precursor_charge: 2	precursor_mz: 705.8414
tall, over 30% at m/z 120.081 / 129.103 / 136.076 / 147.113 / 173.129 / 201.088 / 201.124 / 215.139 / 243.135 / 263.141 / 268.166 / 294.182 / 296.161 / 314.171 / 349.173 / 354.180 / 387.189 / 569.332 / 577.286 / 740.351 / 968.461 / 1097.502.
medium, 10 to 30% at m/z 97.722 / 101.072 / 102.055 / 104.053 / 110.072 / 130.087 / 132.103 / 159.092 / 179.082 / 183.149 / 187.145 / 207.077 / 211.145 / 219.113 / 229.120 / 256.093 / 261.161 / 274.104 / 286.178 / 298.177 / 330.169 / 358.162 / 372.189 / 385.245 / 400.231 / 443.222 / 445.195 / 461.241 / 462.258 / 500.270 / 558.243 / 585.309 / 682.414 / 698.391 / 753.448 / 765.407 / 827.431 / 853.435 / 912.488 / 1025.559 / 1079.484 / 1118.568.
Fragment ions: y1+ 147.113, y3+ 349.173, y4+ 462.258, y5+ 577.286, y6+ 740.351, y7+ 853.435, y8+ 968.461, y9+ 1097.502, b2+ 201.088, b3+ 314.171, b5+ 558.243, y1-H2O+ 129.103, y1-NH3+ 130.087, y9-H2O+ 1079.484, b3-H2O+ 296.161, a3+ 286.178, int. SLE 330.169, int. LED 358.162, int. SLED 445.195, imm. E 102.055, imm. Y 136.076
Leading candidate: [Acetyl]-ASLEDLYDISDK, probability 99%
Modifications: acetylation on the N-terminus
Chemical formula: C61H95N13O25
Monoisotopic mass: 1409.6562 Da
Precursor error: +8.5 ppm
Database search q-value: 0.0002
Measured neutral mass: 1409.668 Da

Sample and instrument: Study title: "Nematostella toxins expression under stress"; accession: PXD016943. Source organism: Nematostella vectensis. Protein digestion was performed with trypsin. MS instrument: Q Exactive | fragmentation: HCD.